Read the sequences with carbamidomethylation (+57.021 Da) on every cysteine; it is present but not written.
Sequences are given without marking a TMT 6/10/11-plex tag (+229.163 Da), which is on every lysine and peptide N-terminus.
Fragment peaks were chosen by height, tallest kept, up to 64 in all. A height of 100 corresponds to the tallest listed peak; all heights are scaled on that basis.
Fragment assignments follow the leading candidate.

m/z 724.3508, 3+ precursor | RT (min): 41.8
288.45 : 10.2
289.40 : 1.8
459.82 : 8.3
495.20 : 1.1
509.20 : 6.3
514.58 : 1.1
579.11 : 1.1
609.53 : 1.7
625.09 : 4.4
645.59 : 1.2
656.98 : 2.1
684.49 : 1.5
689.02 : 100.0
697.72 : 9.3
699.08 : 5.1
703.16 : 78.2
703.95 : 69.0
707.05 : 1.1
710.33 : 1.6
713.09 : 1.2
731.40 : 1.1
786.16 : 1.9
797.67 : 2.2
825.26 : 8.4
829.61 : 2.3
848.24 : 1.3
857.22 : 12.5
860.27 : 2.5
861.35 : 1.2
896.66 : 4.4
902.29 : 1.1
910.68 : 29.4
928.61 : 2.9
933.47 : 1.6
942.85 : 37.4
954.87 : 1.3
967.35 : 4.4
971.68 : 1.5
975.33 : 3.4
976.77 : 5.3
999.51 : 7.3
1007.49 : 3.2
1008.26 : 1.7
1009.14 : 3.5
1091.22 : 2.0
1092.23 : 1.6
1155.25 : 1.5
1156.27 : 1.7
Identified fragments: 288.45 y(2); 857.22 y(14)^2; 860.27 b(6); 829.61 b(12)^2; 942.85 b(14)^2; 861.35 b(6) 13C
Rank 1: NDGSQERPYFM(+15.99)SPELR
Est. probability: 90%
Elemental formula: C90[13C]4H144N25[15N]O31S
Matched intensity: 15%
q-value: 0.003
Protein match: Isoform 2 of Choline transporter-like protein 2 (SLC44A2, Q8IWA5-2)
Protein positions: 678-693
Precursor neutral mass: 2170.031 Da
Order taken from the database: N1-D2, G3-E6, R7-S12, P13-E14, L15-R16

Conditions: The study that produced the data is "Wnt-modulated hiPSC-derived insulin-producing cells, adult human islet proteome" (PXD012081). organism=Homo sapiens. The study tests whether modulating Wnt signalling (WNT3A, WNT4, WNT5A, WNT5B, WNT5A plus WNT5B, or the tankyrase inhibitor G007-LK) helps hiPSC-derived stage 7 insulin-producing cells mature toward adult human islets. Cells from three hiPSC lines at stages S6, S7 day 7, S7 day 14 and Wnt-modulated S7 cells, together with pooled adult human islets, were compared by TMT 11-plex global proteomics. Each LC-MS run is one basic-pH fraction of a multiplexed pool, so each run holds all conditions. Sample details: run type: fraction series; material: hiPSC-derived pancreatic endocrine cells and adult pancreatic islets (mixed in TMT pool); extract: basic pH reversed-phase peptide fraction. The proteins underwent trypsin digestion. Fragmentation: CID; instrument: Orbitrap Fusion. The fragment scans are low resolution (about ±0.5 m/z).